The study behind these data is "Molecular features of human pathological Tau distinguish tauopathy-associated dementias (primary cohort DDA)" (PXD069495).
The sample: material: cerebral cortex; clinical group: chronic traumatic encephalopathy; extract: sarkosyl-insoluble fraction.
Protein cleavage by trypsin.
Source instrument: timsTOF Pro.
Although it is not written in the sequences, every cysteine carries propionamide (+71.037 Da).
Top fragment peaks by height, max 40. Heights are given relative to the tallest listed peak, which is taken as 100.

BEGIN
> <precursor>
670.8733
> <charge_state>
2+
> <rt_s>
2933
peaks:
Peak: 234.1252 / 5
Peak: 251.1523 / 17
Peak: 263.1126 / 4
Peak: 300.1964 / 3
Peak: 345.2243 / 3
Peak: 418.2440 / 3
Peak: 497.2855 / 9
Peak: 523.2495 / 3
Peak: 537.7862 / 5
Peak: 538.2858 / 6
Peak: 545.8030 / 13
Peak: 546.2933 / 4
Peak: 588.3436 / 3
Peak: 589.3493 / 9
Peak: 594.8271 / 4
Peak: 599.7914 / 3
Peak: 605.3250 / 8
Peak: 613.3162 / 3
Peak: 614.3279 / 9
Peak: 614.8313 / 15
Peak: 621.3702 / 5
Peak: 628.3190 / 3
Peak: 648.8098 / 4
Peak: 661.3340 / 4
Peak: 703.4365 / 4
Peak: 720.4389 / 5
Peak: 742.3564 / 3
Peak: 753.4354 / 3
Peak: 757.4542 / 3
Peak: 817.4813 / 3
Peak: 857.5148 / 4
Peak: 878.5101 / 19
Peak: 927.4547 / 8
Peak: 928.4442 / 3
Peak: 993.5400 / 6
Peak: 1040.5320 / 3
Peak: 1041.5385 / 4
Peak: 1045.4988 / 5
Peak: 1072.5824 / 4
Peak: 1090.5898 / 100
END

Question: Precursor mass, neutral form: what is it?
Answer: From (m/z − 1.00728) × 2 we get 1339.732 Da.

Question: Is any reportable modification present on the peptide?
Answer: None.

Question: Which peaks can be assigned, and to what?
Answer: 345.22 y3, 621.37 y5, 720.44 y6, 878.51 y8, 993.54 y9, 1090.59 y10, 545.80 y10 2+, 614.33 y11 2+, 251.15 b2, 1072.58 y10-H2O, 605.33 y11-H2O 2+

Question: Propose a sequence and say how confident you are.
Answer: LHPDGTVLYGLR (confident)